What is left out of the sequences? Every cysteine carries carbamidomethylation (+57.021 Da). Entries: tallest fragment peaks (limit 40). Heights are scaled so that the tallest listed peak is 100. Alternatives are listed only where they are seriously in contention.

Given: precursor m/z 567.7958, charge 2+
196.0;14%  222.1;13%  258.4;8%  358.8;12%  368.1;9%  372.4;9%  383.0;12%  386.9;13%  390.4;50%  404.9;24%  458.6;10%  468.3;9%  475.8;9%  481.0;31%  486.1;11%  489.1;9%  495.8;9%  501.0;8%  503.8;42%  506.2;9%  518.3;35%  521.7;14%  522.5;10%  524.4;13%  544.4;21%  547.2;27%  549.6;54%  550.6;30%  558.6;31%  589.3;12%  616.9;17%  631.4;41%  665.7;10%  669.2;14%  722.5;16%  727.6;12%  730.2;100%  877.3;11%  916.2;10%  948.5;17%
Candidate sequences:
* ADAFVLQNEK, confident
PTMs: none
Elemental formula: C50H79N13O17
Calculated monoisotopic mass: 1133.5717 Da
Residues the ladder does not order: A1-D2, N8-K10
Interpreted peaks: 390.4 = y3+; 404.9 = b4+; 486.1 = b5-H2O+; 501.0 = y4-NH3+; 518.3 = y4+; 558.6 = precursor-H2O++; 631.4 = y5+; 730.2 = y6+; 877.3 = y7+; 948.5 = y8+

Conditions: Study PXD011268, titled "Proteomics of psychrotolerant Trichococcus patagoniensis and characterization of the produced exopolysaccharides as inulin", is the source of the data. The sample derives from Trichococcus patagoniensis. Sample conditions: strain: DSM 18806T; material: cells; treatment: growth at 0 °C; extract: French press lysate, in-gel tryptic digest; fraction: gel slice b. Digestion enzyme: trypsin. The mass spectrometer used was LTQ Orbitrap, with CID as the fragmentation method. Expect fragment mass errors of up to 0.5 m/z.